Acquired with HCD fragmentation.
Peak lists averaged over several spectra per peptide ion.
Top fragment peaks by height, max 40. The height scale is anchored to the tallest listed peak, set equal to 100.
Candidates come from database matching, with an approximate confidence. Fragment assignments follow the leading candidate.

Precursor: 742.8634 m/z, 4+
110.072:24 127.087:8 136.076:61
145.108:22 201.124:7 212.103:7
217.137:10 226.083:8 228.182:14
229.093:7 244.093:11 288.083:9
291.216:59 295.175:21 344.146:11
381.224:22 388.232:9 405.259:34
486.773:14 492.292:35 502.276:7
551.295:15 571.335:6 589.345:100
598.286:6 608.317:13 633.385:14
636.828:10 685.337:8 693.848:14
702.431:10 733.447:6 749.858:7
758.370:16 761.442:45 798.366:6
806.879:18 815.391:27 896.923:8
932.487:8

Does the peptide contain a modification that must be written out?
Yes, record an iTRAQ 4-plex tag on the N-terminus, an iTRAQ 4-plex tag on K1 and an iTRAQ 4-plex tag on K22.

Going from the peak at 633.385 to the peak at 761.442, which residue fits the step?
Observed 128.057, residue mass 128.059, matched to glutamine (Q).

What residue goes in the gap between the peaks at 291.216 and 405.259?
Peak-to-peak difference 114.043; matches asparagine (N), residue mass 114.043.

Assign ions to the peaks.
291.216 y1
405.259 y2
492.292 y3
589.345 y4
295.175 y4++
702.431 y5
932.487 y7
633.385 b3
761.442 b4
381.224 b4++
486.773 b6++
551.295 b7++
608.317 b8++
636.828 b9++
693.848 b10++
758.370 b11++
815.391 b12++
896.923 b13++
388.232 y2-NH3
571.335 y4-H2O
685.337 b10-NH3++
749.858 b11-NH3++
806.879 b12-NH3++
733.447 a4
212.103 internal PN
226.083 internal NE-H2O
244.093 internal NE
344.146 internal IDD
136.076 immonium Y
145.108 tag ion

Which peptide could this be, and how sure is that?
[iTRAQ4plex]-K[iTRAQ4plex]SEQPNENGNENYMIDDLPSNK[iTRAQ4plex], confident